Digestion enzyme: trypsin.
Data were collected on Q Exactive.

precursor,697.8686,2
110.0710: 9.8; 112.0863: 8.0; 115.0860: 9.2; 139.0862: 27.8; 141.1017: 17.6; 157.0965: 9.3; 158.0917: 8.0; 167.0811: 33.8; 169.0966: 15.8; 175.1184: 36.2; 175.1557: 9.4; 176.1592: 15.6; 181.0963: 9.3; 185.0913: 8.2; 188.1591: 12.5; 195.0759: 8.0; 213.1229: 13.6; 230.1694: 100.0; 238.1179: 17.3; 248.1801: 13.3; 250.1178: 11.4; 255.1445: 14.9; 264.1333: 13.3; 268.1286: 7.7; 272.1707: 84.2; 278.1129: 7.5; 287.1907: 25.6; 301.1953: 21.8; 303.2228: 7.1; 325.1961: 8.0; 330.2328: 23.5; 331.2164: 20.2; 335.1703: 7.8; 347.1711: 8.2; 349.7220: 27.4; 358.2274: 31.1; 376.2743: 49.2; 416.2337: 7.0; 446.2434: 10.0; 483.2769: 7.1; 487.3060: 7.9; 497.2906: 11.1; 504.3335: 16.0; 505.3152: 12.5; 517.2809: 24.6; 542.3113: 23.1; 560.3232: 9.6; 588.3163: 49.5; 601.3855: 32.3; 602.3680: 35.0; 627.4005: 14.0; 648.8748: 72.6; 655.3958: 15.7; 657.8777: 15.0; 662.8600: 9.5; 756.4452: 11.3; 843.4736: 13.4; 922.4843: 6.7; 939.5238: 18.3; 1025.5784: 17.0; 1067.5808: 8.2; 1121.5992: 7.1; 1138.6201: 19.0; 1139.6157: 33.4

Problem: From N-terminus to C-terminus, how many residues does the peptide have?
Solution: The peptide is 11 residues long.

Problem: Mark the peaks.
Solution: 175.1184: y1 +R, 272.1707: y2 +P, 287.1907: b1 +[TMT6plex]-G, 358.2274: b2 +A, 542.3113: b4 +PS, 655.3958: b5 +I, 756.4452: b6 +T, 843.4736: b7 +S, 158.0917: y1-NH3, 255.1445: y2-NH3, 939.5238: y9-H3PO4, 1025.5784: b9-H3PO4, 330.2328: a2, 627.4005: a5, 648.8748: precursor-H3PO4^2, 112.0863: Imm-R-NH3, 230.1694: cleaved tag

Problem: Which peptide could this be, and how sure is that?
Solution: [TMT6plex]-GAPSITSVT[Phospho]PR
Reliability: 98%

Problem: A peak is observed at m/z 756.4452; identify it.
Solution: The signal at m/z 756.4452 is annotated b6: the first 6 residues (GAPSIT), charge 1+.

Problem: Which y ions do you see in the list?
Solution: y1 and y2.

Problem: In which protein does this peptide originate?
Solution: TRAF family member-associated NF-kappa-B activator (TANK, Q92844), residues 205 to 215.

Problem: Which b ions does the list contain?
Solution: b1, b2, b4, b5, b6 and b7.